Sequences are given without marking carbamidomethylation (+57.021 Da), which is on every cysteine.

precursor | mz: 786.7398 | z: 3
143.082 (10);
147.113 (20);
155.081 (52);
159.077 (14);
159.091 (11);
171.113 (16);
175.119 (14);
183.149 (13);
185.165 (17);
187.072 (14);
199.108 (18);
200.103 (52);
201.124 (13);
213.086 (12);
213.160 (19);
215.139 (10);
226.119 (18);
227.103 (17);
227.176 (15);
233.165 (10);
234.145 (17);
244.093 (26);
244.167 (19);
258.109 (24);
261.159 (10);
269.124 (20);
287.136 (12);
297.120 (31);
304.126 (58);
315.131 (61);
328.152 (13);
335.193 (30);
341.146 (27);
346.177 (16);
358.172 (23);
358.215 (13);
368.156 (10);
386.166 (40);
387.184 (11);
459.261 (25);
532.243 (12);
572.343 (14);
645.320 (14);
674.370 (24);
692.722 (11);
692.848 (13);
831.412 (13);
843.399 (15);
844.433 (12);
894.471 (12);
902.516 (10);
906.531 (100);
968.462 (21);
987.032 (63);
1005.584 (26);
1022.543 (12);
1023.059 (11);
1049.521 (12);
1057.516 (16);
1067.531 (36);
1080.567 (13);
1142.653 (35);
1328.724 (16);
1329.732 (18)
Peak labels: y1+ +K at 147.113 | y2+ +S at 234.145 | y3+ +T at 335.193 | y8+ at 906.531 | y9+ +V at 1005.584 | y10+ +H at 1142.653 | y11+ +W at 1328.724 | y17++ at 987.032 | y18++ +A at 1022.543 | b3+ +GAA at 200.103 | b4+ +D at 315.131 | b5+ +A at 386.166 | b4-H2O+ at 297.120 | b5-H2O+ at 368.156 | a4+ at 287.136 | a5+ at 358.172 | AAD internal at 258.109 | PET internal at 328.152 | PLTF internal at 459.261 | PETGF internal at 532.243 | PLTFI internal at 572.343 | PETGFL internal at 645.320 | imm W at 159.091 | y11+ isotope at 1329.732
Suggested sequence: GAADAPETGFLWHVPLTFITSK (high, 90%)
Modified residues: none; Monoisotopic mass: 2357.2056 Da; Precursor mass error: -3.4 ppm; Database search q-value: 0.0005; Protein match: Aminopeptidase (ERAP1, A0AAA9S835); Protein's organism: Bos taurus; Measured neutral mass: 2357.198 Da; Residues whose order the peaks leave open: G1-A3, P6-L11, P15-I19

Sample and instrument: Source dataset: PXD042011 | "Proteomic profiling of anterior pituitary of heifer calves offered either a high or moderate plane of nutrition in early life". The material is from Bos taurus. Sample details: material: anterior pituitary; time: 21 weeks of age. Proteins were subjected to digestion with trypsin. Acquired on Q Exactive HF with HCD.